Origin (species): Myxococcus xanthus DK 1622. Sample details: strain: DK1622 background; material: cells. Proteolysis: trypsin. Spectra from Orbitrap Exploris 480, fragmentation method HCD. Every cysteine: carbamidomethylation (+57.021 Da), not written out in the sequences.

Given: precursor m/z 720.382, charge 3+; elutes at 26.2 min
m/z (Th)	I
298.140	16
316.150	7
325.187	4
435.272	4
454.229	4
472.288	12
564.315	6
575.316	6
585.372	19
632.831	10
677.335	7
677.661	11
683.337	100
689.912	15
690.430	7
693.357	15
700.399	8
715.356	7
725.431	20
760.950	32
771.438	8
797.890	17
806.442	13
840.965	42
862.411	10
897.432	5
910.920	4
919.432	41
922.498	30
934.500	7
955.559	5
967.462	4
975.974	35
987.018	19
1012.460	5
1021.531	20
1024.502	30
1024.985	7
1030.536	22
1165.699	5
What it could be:
1) VSEYCAAGRPIIAADLPVTR, 99%
Bonds covered: 13 of 19
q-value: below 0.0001
Precursor neutral mass: 2158.124 Da
Ion assignments:
  298.140 b3-H2O
  316.150 b3
  472.288 y4
  585.372 y5
  689.912 y13++
  700.399 y6
  725.431 y14++
  760.950 y15++
  771.438 y7
  840.965 y16++
  922.498 y17++
  955.559 y9
  987.018 y18++
  1021.531 y19-H2O++
  1030.536 y19++
  1165.699 y11
Probably co-isolated: IPLNESQDDKSQIEEFIR, 3+, precursor 721.03. Ions: y3 435.272, y4 564.315, y5 693.357, y6 806.442, b8 897.432, y7 934.500, b9 1012.460